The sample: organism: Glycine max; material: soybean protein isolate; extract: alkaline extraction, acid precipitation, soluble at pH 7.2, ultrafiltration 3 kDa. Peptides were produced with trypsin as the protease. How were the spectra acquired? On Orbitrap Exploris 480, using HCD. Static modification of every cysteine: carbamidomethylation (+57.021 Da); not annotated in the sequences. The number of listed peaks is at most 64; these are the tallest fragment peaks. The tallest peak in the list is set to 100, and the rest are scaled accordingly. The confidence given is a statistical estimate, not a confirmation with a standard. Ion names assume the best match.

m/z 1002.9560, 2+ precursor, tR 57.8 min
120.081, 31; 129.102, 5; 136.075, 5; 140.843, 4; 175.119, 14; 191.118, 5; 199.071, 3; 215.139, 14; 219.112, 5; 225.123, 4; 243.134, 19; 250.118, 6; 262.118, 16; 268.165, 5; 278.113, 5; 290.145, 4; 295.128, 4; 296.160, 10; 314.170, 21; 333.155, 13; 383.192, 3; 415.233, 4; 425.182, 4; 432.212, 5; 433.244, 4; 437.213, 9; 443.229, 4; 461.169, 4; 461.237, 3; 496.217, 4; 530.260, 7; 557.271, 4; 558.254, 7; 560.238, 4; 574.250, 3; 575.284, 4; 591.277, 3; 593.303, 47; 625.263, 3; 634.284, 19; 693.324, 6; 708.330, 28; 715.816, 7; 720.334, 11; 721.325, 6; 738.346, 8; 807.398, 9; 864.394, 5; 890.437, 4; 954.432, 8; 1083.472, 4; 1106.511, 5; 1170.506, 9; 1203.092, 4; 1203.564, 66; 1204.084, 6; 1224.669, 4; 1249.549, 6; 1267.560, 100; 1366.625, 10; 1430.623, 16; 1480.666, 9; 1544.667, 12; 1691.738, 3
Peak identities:
120.081 → Imm-F
136.075 → Imm-Y
175.119 → y1
191.118 → AF-CO internal
215.139 → a2
219.112 → AF internal
225.123 → b2-H2O
243.134 → b2
250.118 → NY-CO internal
262.118 → FN internal
278.113 → NY internal
290.145 → y2
296.160 → b3-H2O
314.170 → b3
333.155 → AFN internal
425.182 → FNY internal
433.244 → a4
437.213 → y3
443.229 → b4-H2O
461.169 → PSEM[Oxidation] internal
461.237 → b4
496.217 → AFNY internal
557.271 → b5-H2O
558.254 → b5-NH3
560.238 → PSEM[Oxidation]V internal
575.284 → b5
593.303 → y5
634.284 → y11^2
708.330 → y6
715.816 → y12^2
720.334 → b6-H2O
721.325 → b6-NH3
738.346 → b6
807.398 → y7
890.437 → y8-CH4SO
954.432 → y8
1083.472 → y9
1106.511 → y10-CH4SO
1170.506 → y10
1203.564 → y11-CH4SO
1249.549 → y11-H2O
1267.560 → y11
1366.625 → y12-CH4SO
1430.623 → y12
1480.666 → y13-CH4SO
1544.667 → y13
1691.738 → y14
Proposed peptide: ELAFNYPSEM[Oxidation]VN[Deamidated]GVFDR [near certain, 99%]
Modifications: oxidation on M10 and deamidation on N12
Monoisotopic mass: 2003.8935 Da
Precursor mass error: +2.0 ppm
Explained intensity: 89%
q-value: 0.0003
Taxon: Glycine max
Stretches of unproven order: E1-L2, G13-V14